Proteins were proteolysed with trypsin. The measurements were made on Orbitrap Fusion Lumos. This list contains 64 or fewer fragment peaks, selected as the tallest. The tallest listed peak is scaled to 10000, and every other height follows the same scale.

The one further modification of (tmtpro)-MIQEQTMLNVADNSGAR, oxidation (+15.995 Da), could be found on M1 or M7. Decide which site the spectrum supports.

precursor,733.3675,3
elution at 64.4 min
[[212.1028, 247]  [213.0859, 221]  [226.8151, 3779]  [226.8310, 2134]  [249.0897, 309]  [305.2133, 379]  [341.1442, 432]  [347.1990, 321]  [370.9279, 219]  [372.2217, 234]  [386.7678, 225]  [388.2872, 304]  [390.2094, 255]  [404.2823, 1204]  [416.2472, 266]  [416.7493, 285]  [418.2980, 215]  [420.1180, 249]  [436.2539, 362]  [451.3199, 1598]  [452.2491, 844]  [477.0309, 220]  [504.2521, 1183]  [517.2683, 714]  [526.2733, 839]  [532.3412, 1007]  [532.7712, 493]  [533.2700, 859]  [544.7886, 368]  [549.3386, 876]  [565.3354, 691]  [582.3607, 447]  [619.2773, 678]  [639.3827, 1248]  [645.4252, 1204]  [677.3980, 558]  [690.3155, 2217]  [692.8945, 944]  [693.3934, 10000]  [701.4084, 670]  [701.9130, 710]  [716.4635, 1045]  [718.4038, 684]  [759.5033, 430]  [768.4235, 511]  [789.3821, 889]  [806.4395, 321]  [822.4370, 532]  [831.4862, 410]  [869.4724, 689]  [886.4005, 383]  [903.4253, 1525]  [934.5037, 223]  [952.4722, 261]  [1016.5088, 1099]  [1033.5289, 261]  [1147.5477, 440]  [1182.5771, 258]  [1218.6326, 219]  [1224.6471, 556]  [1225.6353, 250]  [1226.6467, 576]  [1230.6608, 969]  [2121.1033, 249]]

Site = M1; peptide = (tmtpro)-M(ox)IQEQTMLNVADNSGAR. Take b1 at 452.2491, b2 at 565.3354 and b3 at 693.3934: this evidence fits M1 and not M7.

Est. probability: 0.99
Matched peaks: 693.3934: b3, 690.3155: y7, 903.4253: y9, 504.2521: y5, 1016.5088: y10, 789.3821: y8, 452.2491: b1, 565.3354: b2, 619.2773: y6, 822.4370: b4, 1147.5477: y11, 886.4005: y9-17, 305.2133: cleaved tag, 1033.5289: b6-18, 1182.5771: b7, 390.2094: y4